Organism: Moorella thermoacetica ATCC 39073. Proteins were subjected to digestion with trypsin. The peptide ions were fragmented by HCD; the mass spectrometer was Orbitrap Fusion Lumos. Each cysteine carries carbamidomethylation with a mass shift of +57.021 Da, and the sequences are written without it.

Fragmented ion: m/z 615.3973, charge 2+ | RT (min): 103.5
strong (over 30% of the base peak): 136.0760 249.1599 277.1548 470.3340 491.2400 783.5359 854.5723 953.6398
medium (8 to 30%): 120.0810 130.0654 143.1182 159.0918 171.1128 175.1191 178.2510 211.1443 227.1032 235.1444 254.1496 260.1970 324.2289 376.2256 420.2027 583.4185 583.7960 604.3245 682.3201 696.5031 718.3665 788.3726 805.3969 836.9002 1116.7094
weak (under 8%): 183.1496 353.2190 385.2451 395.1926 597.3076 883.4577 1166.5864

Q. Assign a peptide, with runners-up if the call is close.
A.
1. IYVASILPLLK (0.99)

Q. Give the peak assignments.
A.
136.08: immonium Y
143.12: internal-VA-CO
171.11: internal-VA
183.15: internal-LP-CO
211.14: internal-LP
249.16: a2+
260.20: y2+
277.15: b2+
324.23: internal-ILP
376.23: b3+
385.25: internal-ASIL
470.33: y4+
583.42: y5+
696.50: y6+
783.54: y7+
854.57: y8+
953.64: y9+
1116.71: y10+